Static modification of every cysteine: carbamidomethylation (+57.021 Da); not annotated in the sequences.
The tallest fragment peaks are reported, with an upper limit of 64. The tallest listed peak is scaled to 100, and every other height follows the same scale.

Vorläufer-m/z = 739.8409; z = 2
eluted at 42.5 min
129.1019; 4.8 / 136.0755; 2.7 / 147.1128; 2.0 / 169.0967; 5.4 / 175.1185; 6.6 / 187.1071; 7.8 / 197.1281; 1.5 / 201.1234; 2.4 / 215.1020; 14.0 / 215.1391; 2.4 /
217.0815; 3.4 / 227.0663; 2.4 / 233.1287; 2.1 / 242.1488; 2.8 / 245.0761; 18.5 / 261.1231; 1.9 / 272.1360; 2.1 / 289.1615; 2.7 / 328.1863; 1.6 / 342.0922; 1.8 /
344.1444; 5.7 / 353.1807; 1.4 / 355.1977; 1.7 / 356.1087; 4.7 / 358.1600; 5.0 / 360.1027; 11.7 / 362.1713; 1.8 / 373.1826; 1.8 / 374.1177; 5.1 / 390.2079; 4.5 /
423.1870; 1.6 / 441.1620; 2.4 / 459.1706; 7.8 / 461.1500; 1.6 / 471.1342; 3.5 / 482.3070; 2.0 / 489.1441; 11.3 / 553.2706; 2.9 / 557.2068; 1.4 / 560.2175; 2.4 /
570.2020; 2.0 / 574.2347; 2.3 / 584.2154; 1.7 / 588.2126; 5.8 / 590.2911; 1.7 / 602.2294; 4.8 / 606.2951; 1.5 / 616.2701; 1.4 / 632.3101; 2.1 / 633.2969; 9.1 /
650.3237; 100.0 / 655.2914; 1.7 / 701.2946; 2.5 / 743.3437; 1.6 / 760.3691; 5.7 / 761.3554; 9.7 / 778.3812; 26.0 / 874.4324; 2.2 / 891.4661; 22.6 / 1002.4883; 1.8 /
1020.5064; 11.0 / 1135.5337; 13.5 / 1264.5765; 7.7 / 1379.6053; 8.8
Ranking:
1. VDEDELQPYTNR | confident
PTMs: none
Monoisotopic mass: 1477.6685 Da
Intensity explained: 88%
Source protein: Methyl-CpG-binding domain protein 1 (MBD1, Q9UIS9)
Organism: Homo sapiens
Observed mass: 1477.667 Da
Assigned peaks: y5 = 650.32; y6 = 778.38; y7 = 891.47; internal DE = 245.08; b2 = 215.10; y9 = 1135.53; internal DED = 360.10; internal DEDE = 489.14; y8 = 1020.51; y6-17 = 761.36; y5-17 = 633.30; y11 = 1379.61; a2 = 187.11; b4 = 459.17; y10 = 1264.58; y1 = 175.12; b5 = 588.21; b3 = 344.14; y6-18 = 760.37; internal EDE = 374.12; internal DEL = 358.16; internal EDE-18 = 356.11; y3 = 390.21; internal DE-28 = 217.08; y4 = 553.27; internal LQ = 242.15; y2 = 289.16; imm(Y) = 136.08; b6 = 701.29; b4-18 = 441.16; a5 = 560.22; internal DE-18 = 227.07; y7-17 = 874.43; internal PY-28 = 233.13; y2-17 = 272.14; y5-18 = 632.31; b5-18 = 570.20; internal PY = 261.12; internal DED-18 = 342.09; y3-17 = 373.18; y8-18 = 1002.49; internal PYT = 362.17

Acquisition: The specimen is from Homo sapiens. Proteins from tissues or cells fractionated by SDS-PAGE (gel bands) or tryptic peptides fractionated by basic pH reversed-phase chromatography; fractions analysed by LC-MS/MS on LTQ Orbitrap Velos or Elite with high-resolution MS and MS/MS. Recorded for this sample: clinical group: histologically normal; time: adult; material: B cells; extract: basic reversed-phase peptide fractionation; method: basic reversed-phase fractionation, LTQ Orbitrap Elite; fraction: 15. Fragmentation by HCD.